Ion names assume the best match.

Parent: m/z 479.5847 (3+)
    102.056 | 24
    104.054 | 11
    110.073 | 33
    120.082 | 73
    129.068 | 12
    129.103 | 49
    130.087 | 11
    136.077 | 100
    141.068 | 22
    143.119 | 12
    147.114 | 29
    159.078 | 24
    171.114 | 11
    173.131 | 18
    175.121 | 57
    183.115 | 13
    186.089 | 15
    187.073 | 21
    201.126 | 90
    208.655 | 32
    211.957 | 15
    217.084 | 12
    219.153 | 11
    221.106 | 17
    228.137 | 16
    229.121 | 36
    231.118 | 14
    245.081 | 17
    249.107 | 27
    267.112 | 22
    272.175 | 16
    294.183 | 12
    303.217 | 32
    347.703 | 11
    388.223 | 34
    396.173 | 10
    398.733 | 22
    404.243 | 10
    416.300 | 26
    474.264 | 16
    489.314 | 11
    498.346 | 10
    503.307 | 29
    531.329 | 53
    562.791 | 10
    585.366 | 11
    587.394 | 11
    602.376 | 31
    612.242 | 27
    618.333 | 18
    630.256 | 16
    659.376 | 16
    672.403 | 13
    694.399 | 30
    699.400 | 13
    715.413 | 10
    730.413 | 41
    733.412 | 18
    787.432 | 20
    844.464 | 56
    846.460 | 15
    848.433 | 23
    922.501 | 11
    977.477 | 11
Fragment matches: y1 = 175.121, y2 = 303.217, y3 = 416.300, y3++ = 208.655, y4 = 531.329, y5 = 694.399, y5++ = 347.703, y6++ = 404.243, y7 = 922.501, b2 = 267.112, b5 = 630.256, b3-H2O = 396.173, b5-H2O = 612.242, a1 = 102.056, imm(H) = 110.073, imm(F) = 120.082, imm(Y) = 136.077
Top candidate: EHFTDLYDIKR
Reliability: firm
Mods: none
Share of listed intensity explained: 37%
Observed mass: 1435.732 Da
Termini: one end was not made by the enzyme
Order not fixed by the main ion series: E1-H2, F3-T4

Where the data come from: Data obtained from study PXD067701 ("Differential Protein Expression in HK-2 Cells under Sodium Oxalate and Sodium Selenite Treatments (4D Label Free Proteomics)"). Biological source: Homo sapiens. Conditions of this sample: strain: HK-2; material: cells. Cleavage enzyme: trypsin. The fragmentation method was HCD, and the measurements were made on Q Exactive.